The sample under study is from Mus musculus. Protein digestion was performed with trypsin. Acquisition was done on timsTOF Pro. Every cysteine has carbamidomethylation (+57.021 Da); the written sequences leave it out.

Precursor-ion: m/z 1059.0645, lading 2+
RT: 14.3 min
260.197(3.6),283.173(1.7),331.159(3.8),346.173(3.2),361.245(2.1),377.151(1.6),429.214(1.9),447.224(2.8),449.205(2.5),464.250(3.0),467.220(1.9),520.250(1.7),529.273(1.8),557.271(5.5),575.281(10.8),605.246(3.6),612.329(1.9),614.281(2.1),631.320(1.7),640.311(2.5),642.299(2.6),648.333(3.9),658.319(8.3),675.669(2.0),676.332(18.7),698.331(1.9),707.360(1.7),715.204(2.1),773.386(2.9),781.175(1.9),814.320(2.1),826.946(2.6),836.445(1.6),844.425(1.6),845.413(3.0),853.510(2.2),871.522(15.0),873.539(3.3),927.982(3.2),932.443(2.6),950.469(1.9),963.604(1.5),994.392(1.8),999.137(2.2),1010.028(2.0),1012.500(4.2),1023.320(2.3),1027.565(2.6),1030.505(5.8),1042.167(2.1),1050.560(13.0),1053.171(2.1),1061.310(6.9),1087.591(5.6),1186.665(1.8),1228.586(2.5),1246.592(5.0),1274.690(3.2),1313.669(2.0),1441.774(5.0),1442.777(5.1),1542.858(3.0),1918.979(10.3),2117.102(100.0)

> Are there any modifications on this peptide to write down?
Modified: yes (oxidation on M3).

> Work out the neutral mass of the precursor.
2116.114 Da. Working: subtract the proton mass 1.00728 from the m/z, then multiply by 2.

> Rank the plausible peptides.
VVM[Oxidation]TQTPASVSEPVGGTVTIK, probability 99%

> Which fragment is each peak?
precursor 2117.102
b_6 676.332
y_9 871.522
precursor-17^2 1050.560
b_5 575.281
y_19 1918.979
b_6-18 658.319
b_10 1030.505
y_11 1087.591
b_5-18 557.271
y_15 iso1 1442.777
b_12 1246.592
y_15 1441.774
b_10-18 1012.500
a_6 648.333
TQT internal 331.159
y_2 260.197
b_3 346.173
y_16 1542.858
b_7 773.386
b_4 447.224
y_17-18^2 826.946
b_12-18 1228.586
y_9-18 853.510
y_3 361.245
b_6-64 612.329
b_4-18 429.214
y_12 1186.665
b_8 844.425
M[Oxidation]TQ internal 377.151

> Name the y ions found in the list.
y2, y3, y9, y11, y12, y15, y16 and y19.

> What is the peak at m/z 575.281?
That's b_5 at m/z 575.281, in other words the first 5 residues (VVMTQ), charge 1+.